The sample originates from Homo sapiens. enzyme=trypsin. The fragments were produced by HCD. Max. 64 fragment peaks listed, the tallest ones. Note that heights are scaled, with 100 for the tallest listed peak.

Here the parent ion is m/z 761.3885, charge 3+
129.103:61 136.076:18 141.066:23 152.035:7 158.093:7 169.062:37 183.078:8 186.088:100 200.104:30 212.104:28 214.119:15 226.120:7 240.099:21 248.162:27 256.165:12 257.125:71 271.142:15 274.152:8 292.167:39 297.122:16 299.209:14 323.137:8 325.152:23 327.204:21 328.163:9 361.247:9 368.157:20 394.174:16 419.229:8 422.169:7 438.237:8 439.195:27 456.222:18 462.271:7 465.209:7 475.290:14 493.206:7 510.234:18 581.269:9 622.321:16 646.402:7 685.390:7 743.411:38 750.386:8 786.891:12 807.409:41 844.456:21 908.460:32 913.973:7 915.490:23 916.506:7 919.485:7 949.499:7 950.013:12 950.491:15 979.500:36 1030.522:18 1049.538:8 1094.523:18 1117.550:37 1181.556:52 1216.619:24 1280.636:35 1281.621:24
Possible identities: {"ANAQAAALYKVSDATGQM(ox)NLTK": "99%"}
Mods: oxidation on M18 | Calculated monoisotopic mass: 2281.1372 Da | Error: +2.8 ppm | Cleavages seen: 15 of 21 | Protein's organism: Homo sapiens | Measured neutral mass: 2281.144 Da | Residues the ladder does not order: A1-N2, A6-K10, T21-K22
Matched peaks: y(1)-H2O+ 129.103, immonium Y 136.076, a(2)+ 158.093, b(2)-NH3+ 169.062, b(2)+ 186.088, int AQ 200.104, int AAA 214.119, b(3)-NH3+ 240.099, y(2)+ 248.162, int AAL 256.165, b(3)+ 257.125, int AQA 271.142, int YK 292.167, int AAAL 327.204, y(3)+ 361.247, b(4)-NH3+ 368.157, int AALY 419.229, b(5)-NH3+ 439.195, b(5)+ 456.222, y(4)+ 475.290, b(6)-NH3+ 510.234, b(7)-NH3+ 581.269, y(5)+ 622.321, y(7)-CH4SO+ 743.411, y(6)+ 750.386, y(7)+ 807.409, y(8)-CH4SO+ 844.456, y(8)+ 908.460, y(17)++ 913.973, y(9)-CH4SO+ 915.490, y(18)++ 949.499, y(9)+ 979.500, y(10)-CH4SO+ 1030.522, y(10)+ 1094.523, y(11)-CH4SO+ 1117.550, y(11)+ 1181.556, y(12)-CH4SO+ 1216.619, y(12)+ 1280.636